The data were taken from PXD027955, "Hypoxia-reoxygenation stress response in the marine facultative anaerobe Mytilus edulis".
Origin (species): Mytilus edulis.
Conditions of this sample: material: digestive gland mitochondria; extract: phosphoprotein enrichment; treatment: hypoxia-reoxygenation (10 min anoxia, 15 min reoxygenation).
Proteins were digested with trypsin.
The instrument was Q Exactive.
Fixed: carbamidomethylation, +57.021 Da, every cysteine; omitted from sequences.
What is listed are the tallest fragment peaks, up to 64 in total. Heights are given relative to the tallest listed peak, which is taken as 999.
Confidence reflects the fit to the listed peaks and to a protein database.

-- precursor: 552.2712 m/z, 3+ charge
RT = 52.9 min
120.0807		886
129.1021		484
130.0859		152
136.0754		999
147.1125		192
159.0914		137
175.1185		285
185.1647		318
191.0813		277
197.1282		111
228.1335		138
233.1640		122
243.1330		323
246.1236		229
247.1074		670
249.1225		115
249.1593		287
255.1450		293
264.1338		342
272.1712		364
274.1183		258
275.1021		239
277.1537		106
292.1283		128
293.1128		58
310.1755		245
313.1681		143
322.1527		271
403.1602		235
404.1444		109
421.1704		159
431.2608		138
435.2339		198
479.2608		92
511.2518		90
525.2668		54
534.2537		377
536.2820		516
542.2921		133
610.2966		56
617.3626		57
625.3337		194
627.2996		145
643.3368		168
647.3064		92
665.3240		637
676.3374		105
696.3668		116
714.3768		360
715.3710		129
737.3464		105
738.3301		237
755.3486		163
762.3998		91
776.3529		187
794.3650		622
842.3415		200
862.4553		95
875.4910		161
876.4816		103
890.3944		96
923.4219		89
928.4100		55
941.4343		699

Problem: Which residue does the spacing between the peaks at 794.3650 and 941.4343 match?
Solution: The step is 147.0693; phenylalanine (F) has residue mass 147.0684 and matches it.

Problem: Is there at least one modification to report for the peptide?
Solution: No, none.

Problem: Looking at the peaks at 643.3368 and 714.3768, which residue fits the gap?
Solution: That is a gap of 71.0400, so it matches alanine (A) (residue mass 71.0371).

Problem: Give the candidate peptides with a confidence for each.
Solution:
  KVEGQTAFEETYPR (prob. 0.90)

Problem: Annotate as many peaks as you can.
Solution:
mz,ion
120.0807,F immonium
136.0754,Y immonium
175.1185,y1
255.1450,y2-NH3
272.1712,y2
313.1681,b6-H2O^2
435.2339,y3
525.2668,b5-NH3
536.2820,y4
542.2921,b5
625.3337,b6-H2O
643.3368,b6
665.3240,y5
696.3668,b7-H2O
714.3768,b7
755.3486,y13-NH3^2
776.3529,y6-H2O
794.3650,y6
923.4219,y7-H2O
941.4343,y7

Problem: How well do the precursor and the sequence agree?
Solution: Compared with the calculated m/z (552.2739), the error amounts to -4.9 ppm.

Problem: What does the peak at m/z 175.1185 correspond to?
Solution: The ion y1 gives the peak at m/z 175.1185; it corresponds to the last residue (R), charge 1+.

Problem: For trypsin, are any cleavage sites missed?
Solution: It contains 1, located after K1.

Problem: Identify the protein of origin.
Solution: Protein SSUH2 homolog (MEDL_7578, A0A8S3QBH7), residues 272 to 285.